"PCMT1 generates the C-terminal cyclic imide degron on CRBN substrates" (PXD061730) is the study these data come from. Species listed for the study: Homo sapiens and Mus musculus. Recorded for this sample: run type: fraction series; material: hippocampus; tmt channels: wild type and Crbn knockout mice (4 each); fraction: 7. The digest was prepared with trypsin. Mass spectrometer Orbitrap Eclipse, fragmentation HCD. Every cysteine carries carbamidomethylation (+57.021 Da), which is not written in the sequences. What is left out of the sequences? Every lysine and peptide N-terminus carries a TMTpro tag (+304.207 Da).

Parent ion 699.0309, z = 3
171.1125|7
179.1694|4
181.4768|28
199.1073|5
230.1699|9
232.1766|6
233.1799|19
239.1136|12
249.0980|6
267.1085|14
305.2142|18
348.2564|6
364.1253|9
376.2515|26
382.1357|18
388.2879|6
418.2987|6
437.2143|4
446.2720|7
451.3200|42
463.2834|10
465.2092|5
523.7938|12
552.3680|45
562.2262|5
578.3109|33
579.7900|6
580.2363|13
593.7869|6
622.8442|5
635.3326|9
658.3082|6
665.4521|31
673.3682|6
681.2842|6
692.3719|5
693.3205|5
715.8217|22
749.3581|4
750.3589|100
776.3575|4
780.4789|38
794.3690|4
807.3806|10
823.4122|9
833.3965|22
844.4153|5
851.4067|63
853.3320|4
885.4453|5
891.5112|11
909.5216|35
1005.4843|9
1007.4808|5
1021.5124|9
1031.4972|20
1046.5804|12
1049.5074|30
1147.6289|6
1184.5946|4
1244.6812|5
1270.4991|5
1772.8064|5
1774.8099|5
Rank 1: ASN(+0.98)GDTPTHEDLTK [secure, 99%]
Elemental formula: C76[13C]14H145N19[15N]4O33
Precursor mass error: -0.8 ppm
Measured neutral mass: 2094.071 Da
Order taken from the database: none
Fragment ions: 451.3200 is y1 | 552.3680 is y2 | 665.4521 is y3 | 780.4789 is y4 | 909.5216 is y5 | 1046.5804 is y6 | 523.7938 is y6^2 | 1147.6289 is y7 | 1244.6812 is y8 | 622.8442 is y8^2 | 673.3682 is y9^2 | 376.2515 is b1 | 463.2834 is b2 | 578.3109 is b3 | 635.3326 is b4 | 750.3589 is b5 | 851.4067 is b6 | 1049.5074 is b8 | 593.7869 is b9^2 | 658.3082 is b10^2 | 715.8217 is b11^2 | 891.5112 is y5-18 | 833.3965 is b6-18 | 1031.4972 is b8-18 | 348.2564 is a1 | 823.4122 is a6 | 1021.5124 is a8 | 171.1125 is internal-TP-28 | 199.1073 is internal-TP | 239.1136 is internal-TH | 249.0980 is internal-HE-18 | 267.1085 is internal-HE | 364.1253 is internal-HED-18 | 382.1357 is internal-HED | 437.2143 is internal-TPTH | 465.2092 is internal-PTHE | 580.2363 is internal-PTHED | 693.3205 is internal-PTHEDL | 305.2142 is cleaved tag